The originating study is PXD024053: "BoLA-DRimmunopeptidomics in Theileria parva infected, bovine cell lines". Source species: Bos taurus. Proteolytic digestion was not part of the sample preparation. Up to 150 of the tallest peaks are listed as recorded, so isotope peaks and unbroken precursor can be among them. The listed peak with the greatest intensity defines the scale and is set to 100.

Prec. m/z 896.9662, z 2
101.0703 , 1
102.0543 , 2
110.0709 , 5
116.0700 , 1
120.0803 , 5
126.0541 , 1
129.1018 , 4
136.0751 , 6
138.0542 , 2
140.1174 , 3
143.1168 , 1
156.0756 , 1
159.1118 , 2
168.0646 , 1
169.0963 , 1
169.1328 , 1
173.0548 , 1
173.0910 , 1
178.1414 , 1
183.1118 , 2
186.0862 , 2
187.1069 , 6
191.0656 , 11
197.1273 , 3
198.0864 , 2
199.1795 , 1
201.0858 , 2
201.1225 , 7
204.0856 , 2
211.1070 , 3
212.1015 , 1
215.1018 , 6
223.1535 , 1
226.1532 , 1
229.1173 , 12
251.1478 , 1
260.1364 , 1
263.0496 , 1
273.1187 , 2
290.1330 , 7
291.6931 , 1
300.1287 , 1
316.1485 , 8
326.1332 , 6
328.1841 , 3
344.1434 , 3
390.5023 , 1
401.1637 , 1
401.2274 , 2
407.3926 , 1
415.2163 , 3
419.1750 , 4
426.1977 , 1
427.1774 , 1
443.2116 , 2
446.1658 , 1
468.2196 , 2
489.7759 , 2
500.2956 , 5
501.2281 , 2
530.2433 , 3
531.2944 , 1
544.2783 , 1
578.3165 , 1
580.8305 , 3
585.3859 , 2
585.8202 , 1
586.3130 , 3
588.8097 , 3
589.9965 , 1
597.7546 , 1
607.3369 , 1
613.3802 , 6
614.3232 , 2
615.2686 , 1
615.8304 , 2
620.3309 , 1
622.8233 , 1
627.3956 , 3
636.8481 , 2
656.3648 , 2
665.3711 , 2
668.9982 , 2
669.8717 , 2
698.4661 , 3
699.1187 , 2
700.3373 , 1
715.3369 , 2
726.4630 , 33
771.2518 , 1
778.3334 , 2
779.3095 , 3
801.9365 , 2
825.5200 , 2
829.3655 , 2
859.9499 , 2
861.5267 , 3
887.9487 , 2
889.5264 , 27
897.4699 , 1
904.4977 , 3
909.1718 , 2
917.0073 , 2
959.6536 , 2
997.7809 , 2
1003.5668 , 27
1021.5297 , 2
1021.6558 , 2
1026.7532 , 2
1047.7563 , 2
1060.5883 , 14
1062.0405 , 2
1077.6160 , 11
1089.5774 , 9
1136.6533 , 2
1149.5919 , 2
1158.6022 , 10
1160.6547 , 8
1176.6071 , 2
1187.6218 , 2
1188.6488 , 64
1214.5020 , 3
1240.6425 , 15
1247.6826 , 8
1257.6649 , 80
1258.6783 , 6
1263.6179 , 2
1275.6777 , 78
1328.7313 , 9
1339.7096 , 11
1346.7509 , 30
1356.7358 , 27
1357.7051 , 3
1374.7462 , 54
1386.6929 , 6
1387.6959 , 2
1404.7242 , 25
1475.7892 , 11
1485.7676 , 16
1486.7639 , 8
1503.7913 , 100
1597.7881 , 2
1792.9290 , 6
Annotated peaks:
191.0656  y2 +DG
290.1330  y3 +V
419.1750  y4 +E
197.1273  b2 +VP
500.2956  b4 +FR
613.3802  b5 +I
726.4630  b6 +L
889.5264  b7 +Y
1003.5668  b8 +N
1060.5883  b9 +G
1188.6488  b10 +Q
1275.6777  b11 +S
1374.7462  b12 +V
1503.7913  b13 +E
801.9365  b14^2+ +V
173.0548  y2-H2O
401.1637  y4-H2O
585.8202  b10-H2O^2+
586.3130  b10-NH3^2+
1257.6649  b11-H2O
1356.7358  b12-H2O
1485.7676  b13-H2O
169.1328  a2
585.3859  a5
698.4661  a6
861.5267  a7
1160.6547  a10
1247.6826  a11
1346.7509  a12
1475.7892  a13
887.9487  prec-H2O^2+
159.1118  int SV-CO
169.0963  int SV-H2O
186.0862  int GQ
187.1069  int SV
201.1225  int VE-CO
211.1070  int VE-H2O
215.1018  int VD
229.1173  int VE
273.1187  int GQS
300.1287  int NGQ
316.1485  int SVE
326.1332  int EVD-H2O
328.1841  int VEV
344.1434  int EVD
401.2274  int PFR
415.2163  int SVEV
443.2116  int VEVD
627.3956  int PFRIL
101.0703  Q immonium
102.0543  E immonium
120.0803  F immonium
136.0751  Y immonium
1258.6783  b11-H2O isotope
1486.7639  b13-H2O isotope
Top hit: VPFRILYNGQSVEVDG (0.99)
Theoretical neutral mass: 1791.9155 Da; Precursor error: +1.3 ppm; Bond coverage: 12 of 15; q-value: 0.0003; Protein: Receptor-type tyrosine-protein phosphatase F (PTPRF, A7MBJ4); Residues: 1033-1048; Organism: Bos taurus; Measured neutral mass: 1791.918 Da; Residues whose order the peaks leave open: V1-P2, F3-R4, D15-G16